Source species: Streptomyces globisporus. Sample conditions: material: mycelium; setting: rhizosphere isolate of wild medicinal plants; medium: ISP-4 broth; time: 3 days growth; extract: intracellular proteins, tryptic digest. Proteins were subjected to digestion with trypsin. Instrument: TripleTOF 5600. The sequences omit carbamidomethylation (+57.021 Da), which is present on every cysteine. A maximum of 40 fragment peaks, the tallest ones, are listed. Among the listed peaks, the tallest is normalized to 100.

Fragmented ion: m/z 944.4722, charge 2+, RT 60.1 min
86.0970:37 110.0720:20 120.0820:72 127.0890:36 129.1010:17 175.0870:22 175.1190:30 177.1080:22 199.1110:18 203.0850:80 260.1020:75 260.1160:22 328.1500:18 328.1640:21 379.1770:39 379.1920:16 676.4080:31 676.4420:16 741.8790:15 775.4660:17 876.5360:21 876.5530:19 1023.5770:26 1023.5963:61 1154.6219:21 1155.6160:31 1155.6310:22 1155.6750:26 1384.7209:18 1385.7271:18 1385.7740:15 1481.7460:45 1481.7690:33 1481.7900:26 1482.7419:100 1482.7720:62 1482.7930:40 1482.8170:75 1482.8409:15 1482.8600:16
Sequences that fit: {"AMGFPTEMFTVLFALGR": "99%"}
Mods: none; Formula: C88H134N20O22S2; Error: -6.6 ppm; Share of listed intensity explained: 45%; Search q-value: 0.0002
Peak labels:
m/z 86.0970: immonium L/I
m/z 120.0820: immonium F
m/z 175.0870: a_2
m/z 175.1190: y_1
m/z 203.0850: b_2
m/z 260.1020: b_3
m/z 328.1500: internal PTE
m/z 676.4080: y_6
m/z 876.5360: y_8
m/z 1023.5963: y_9
m/z 1154.6219: y_10
m/z 1155.6310: y_10 isotope
m/z 1384.7209: y_12
m/z 1385.7271: y_12 isotope
m/z 1481.7900: y_13
m/z 1482.7930: y_13 isotope